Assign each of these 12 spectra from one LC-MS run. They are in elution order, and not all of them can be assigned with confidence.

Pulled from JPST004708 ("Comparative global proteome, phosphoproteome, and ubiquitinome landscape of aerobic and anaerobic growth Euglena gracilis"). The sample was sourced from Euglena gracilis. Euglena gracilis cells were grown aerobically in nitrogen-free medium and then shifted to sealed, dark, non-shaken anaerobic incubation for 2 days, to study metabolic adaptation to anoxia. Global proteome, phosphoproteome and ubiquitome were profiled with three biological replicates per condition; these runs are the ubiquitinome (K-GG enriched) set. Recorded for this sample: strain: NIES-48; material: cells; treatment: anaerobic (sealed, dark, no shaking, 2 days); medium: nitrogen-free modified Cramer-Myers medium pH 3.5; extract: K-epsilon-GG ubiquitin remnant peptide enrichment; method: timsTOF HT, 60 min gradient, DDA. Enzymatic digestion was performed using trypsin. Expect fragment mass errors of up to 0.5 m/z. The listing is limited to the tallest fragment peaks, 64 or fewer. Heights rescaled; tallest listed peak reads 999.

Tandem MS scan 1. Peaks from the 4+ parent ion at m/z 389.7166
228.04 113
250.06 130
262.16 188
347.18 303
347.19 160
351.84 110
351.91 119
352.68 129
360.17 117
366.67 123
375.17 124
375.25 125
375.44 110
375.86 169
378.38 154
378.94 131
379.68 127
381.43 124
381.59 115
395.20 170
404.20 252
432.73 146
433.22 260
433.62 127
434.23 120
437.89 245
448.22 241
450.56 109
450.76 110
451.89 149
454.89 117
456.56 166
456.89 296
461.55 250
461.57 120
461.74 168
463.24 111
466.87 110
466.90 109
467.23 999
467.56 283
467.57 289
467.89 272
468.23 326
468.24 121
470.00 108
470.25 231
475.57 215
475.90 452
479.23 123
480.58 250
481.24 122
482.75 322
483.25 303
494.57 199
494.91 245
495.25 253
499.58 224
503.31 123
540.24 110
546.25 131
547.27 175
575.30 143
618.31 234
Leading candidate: unidentified
Precursor neutral mass: 1554.837 Da

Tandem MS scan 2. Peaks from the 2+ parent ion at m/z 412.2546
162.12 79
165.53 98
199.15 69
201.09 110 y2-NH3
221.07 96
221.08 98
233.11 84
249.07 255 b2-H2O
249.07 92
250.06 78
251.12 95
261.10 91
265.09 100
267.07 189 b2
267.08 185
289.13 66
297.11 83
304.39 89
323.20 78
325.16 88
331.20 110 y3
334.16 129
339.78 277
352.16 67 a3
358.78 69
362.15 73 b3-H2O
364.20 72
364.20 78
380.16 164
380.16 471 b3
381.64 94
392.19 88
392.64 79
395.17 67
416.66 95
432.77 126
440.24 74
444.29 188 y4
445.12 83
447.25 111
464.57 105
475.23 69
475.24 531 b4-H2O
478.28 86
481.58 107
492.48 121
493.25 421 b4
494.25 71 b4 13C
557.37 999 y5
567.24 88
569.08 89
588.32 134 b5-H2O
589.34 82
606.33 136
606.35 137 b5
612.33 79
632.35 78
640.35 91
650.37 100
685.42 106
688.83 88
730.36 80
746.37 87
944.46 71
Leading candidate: EHILLAK (65%)
Precursor neutral mass: 822.495 Da

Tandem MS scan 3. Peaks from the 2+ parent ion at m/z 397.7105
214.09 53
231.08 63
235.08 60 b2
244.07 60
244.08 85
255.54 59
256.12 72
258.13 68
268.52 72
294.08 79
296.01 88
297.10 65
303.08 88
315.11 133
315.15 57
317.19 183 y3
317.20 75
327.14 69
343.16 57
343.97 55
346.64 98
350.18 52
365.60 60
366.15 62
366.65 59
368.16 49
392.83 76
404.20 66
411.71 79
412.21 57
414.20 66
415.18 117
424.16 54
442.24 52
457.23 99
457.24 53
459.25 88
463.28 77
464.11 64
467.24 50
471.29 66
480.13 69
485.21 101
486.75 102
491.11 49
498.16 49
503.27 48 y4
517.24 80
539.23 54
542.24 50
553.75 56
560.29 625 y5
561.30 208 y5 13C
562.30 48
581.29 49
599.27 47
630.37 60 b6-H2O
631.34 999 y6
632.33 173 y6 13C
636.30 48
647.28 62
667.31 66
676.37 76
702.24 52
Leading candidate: YAGWVAK (60%)
Precursor neutral mass: 793.406 Da

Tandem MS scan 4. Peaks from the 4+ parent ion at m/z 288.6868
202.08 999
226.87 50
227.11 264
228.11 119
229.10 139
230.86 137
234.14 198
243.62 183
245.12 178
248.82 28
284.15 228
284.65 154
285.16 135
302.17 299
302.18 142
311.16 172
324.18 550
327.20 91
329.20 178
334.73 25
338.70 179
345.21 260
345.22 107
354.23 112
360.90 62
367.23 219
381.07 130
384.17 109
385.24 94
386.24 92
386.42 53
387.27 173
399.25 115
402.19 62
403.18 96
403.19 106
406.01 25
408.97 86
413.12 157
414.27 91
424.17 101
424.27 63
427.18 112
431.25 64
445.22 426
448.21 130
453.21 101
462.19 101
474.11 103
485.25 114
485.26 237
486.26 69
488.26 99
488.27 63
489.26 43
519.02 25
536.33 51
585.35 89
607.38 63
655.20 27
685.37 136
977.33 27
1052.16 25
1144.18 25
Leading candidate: no reliable match
Precursor neutral mass: 1150.718 Da

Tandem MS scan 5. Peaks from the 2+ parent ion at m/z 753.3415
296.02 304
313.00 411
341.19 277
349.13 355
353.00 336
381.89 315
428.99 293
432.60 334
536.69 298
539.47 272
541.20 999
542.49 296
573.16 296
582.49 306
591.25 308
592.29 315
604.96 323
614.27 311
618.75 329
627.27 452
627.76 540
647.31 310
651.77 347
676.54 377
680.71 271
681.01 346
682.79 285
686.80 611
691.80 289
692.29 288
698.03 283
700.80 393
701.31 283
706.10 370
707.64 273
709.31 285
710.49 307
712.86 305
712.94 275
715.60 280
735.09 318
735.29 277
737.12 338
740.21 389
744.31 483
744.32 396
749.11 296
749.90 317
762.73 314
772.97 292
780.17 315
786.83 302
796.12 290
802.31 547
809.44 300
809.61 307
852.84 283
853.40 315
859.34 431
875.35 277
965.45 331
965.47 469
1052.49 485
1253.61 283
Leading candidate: unknown
Precursor neutral mass: 1504.668 Da

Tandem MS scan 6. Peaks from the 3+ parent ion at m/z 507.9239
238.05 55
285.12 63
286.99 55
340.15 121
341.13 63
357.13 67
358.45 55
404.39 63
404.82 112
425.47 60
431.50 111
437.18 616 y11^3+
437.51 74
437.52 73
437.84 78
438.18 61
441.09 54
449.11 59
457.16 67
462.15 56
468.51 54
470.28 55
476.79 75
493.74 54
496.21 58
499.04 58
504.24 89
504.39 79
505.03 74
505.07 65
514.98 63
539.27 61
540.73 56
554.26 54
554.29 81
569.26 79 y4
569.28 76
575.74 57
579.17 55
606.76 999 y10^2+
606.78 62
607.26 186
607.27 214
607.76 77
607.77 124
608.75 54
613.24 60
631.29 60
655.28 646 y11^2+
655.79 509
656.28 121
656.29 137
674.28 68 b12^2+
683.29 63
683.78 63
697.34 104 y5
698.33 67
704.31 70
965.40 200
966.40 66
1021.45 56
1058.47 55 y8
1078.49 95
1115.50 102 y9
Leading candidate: LVPPGTMEQHWAR (90%)
Molecular formula: C68H104N20O18S | Source protein: Pyruvate dehydrogenase [NADP(+)], mitochondrial (PNO, Q94IN5) | Precursor neutral mass: 1520.750 Da

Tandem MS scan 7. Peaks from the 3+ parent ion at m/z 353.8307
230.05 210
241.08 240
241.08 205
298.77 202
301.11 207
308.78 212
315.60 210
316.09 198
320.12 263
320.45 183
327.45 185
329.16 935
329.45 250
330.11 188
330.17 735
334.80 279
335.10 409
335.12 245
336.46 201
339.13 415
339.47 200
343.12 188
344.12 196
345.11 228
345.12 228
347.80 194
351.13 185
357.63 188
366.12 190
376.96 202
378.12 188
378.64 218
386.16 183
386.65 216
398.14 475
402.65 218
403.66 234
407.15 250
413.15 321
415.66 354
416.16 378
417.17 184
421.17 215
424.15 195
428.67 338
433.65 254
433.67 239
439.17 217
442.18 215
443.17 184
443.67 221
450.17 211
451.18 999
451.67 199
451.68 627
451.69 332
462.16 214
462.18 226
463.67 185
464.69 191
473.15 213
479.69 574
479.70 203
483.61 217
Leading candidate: none found
Precursor neutral mass: 1058.470 Da

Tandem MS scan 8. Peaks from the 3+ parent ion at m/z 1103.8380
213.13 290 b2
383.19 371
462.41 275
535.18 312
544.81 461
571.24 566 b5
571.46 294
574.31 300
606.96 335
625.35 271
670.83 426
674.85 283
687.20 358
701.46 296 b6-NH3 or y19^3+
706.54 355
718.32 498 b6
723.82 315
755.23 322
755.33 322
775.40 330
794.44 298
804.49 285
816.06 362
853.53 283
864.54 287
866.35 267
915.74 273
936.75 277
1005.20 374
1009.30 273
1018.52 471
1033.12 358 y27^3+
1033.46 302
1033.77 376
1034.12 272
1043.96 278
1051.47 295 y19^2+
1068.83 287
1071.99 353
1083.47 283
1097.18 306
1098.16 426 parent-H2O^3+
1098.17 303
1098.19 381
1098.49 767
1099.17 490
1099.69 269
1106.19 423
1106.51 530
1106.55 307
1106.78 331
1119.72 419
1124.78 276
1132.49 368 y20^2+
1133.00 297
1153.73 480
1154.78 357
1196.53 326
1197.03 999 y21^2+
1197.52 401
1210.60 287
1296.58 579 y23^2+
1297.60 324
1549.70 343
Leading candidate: VLDENFTVQYGTMTTTHSYTGDQM[+15.9949]ILDGR (70%); or VLDENFTVQYGTM[+15.9949]TTTHSYTGDQMILDGR (15%)
Precursor neutral mass: 3308.492 Da

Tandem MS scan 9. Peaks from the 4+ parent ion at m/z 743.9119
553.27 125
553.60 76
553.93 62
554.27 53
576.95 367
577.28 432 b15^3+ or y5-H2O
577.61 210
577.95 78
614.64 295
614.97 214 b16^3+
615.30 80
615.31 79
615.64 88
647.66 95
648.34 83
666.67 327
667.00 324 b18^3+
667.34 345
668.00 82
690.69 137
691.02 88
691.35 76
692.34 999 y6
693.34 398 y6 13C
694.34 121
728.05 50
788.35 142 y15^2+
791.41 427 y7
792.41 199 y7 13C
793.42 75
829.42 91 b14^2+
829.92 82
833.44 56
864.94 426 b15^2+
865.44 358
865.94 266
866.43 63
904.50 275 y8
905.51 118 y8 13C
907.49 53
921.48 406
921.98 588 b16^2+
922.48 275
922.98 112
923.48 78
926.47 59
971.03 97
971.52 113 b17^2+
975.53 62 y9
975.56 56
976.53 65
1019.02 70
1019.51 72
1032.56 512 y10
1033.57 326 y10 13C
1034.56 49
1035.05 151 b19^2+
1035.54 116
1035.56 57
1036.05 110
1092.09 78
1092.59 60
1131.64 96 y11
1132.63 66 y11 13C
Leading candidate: MRIAEVYHGRLAM[+15.9949]LAIVGALVPDYLGK (60%); or M[+15.9949]RIAEVYHGRLAMLAIVGALVPDYLGK (30%)
Source protein: Chloroplast light-harvesting complex I protein Lhca1 (A4QPI5) | Precursor neutral mass: 2971.618 Da

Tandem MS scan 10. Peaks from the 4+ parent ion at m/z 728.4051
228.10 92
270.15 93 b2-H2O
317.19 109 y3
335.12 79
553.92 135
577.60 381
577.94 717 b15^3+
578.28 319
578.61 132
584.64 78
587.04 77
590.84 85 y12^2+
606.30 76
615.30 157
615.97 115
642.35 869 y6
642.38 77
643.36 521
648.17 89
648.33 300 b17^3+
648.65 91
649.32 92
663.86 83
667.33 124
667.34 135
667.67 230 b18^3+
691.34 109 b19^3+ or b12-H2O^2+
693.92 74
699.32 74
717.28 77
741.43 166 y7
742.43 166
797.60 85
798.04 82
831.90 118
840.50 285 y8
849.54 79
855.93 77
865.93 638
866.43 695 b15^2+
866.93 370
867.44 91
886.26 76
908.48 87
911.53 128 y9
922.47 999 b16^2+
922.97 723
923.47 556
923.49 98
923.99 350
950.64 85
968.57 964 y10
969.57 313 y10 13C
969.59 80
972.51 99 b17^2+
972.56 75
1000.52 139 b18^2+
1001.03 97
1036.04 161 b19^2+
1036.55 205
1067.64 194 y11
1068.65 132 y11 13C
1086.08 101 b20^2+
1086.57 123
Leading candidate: MRVSEVYHGRLAM[+15.9949]LAIVGAVVPDILGK (60%); or M[+15.9949]RVSEVYHGRLAMLAIVGAVVPDILGK (30%)
Source protein: Chloroplast light-harvesting complex I protein (Lhca5, A8HPC6) | Precursor neutral mass: 2909.591 Da

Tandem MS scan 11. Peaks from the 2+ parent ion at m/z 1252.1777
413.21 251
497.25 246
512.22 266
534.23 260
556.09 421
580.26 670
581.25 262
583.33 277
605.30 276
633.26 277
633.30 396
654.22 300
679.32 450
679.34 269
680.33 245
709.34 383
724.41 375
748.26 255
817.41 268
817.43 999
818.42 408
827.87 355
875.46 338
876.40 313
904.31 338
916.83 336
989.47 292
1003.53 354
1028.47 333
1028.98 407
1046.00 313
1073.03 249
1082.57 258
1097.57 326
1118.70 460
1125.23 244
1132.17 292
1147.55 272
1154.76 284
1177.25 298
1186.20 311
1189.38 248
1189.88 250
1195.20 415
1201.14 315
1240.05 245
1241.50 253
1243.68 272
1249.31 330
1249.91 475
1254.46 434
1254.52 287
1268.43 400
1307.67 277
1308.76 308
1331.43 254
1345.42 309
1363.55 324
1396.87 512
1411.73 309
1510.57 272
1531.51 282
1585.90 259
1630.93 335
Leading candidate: unassigned
Precursor neutral mass: 2502.341 Da

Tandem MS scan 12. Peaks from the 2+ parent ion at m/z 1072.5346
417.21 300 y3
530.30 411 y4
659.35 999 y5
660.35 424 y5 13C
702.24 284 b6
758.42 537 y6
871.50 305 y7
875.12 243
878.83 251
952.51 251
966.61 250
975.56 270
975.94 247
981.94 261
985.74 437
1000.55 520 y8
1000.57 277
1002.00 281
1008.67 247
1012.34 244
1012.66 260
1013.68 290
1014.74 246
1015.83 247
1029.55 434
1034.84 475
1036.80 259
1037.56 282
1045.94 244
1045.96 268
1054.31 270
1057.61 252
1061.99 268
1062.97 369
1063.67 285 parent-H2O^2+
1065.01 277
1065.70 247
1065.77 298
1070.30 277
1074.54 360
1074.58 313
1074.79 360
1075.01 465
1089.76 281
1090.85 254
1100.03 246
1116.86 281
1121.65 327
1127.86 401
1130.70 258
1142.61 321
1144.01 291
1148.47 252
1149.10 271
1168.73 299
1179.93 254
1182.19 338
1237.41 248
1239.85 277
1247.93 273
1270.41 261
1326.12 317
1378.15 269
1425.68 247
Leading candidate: EDQVDDSELLELVELEIR (80%)
Precursor neutral mass: 2143.055 Da